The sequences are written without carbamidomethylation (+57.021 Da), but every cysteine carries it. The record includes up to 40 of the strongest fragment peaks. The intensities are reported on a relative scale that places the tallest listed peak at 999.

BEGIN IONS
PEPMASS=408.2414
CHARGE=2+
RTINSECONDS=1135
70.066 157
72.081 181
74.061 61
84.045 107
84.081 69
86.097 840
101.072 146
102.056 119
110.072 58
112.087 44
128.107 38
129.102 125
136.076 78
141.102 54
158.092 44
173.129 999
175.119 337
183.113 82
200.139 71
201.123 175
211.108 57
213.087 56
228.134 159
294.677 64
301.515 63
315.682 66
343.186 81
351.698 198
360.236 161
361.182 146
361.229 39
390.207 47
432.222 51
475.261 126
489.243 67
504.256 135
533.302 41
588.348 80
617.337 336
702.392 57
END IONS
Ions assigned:
- K-NH3 immonium, 84.081
- L/I immonium, 86.097
- R-NH3 immonium, 112.087
- y1-NH3, 158.092
- y1, 175.119
- a2, 200.139
- b2-NH3, 211.108
- b2, 228.134
- y5^2, 294.677
- y6-NH3^2, 343.186
- y6^2, 351.698
- y3, 360.236
- y4, 475.261
- y5, 588.348
- y6, 702.392
Ranking:
1. INLDKGR | 99%
Chemical formula: C34H62N12O11 | Precursor error: +2.6 ppm | Matched intensity: 41% | Bond coverage: 5 of 6 | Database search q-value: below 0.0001 | Observed mass: 814.468 Da | Stretches of unproven order: K5-G6

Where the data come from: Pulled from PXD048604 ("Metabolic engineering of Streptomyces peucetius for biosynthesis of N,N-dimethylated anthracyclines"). Species: Streptomyces peucetius subsp. caesius. Cleaved with trypsin. Spectra were recorded on Q Exactive HF using HCD fragmentation.